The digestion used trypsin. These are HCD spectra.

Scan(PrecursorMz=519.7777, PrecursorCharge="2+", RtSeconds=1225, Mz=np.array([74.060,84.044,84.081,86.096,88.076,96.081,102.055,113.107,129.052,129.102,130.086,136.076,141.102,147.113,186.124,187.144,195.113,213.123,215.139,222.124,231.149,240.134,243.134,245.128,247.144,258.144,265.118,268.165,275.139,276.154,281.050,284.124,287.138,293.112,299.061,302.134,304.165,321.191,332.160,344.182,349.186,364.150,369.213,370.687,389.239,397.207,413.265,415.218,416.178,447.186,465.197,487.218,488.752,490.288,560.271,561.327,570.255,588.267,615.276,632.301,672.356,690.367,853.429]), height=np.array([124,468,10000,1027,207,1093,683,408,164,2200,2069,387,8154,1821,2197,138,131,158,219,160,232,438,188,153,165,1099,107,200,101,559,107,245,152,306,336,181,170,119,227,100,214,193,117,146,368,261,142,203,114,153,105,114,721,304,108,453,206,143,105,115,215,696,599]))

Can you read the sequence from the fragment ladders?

Given a precursor m/z of 519.7777 and a charge of 2+, the neutral mass equals 1037.541 Da.

y ladder from the C-terminus, baseline water + proton = 19.018:
y1 147.113: +128.095 = K
y2 276.154: +129.041 = E
y3 389.239: +113.085 = L/I
y4 490.288: +101.049 = T
y5 561.327: +71.039 = A
y6 690.367: +129.040 = E
y7 853.429: +163.062 = Y
Step from the final y ion to the whole peptide (MH+): 185.12 = K with the terminal +57.02

In the b series, reading runs from the N-terminus and begins at a proton (1.007):
b1 186.124: +185.117 = K with the terminal +57.02
b2 349.186: +163.062 = Y

Record: peptide [+57.0215]-KYEATLEK, matched; mass 1037.539 Da, calculated. Note that the steps do not separate L from I.

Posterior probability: 90%
Fragment ions: 74.060: imm(T), 84.044: imm(E-H2O), 84.081: imm(K-NH3), 86.096: imm(L/I), 102.055: imm(E), 129.102: y1-H2O, 130.086: y1-NH3, 136.076: imm(Y), 147.113: y1, 186.124: b1, 258.144: y2-H2O, 275.139: b4++, 276.154: y2, 284.124: internal-EAT-H2O, 302.134: internal-EAT, 321.191: a2, 332.160: b2-NH3, 344.182: internal-TLE, 349.186: b2, 364.150: internal-YEA, 389.239: y3, 415.218: internal-EATL, 465.197: internal-YEAT, 490.288: y4, 561.327: y5, 632.301: b5-H2O, 672.356: y6-H2O, 690.367: y6, 853.429: y7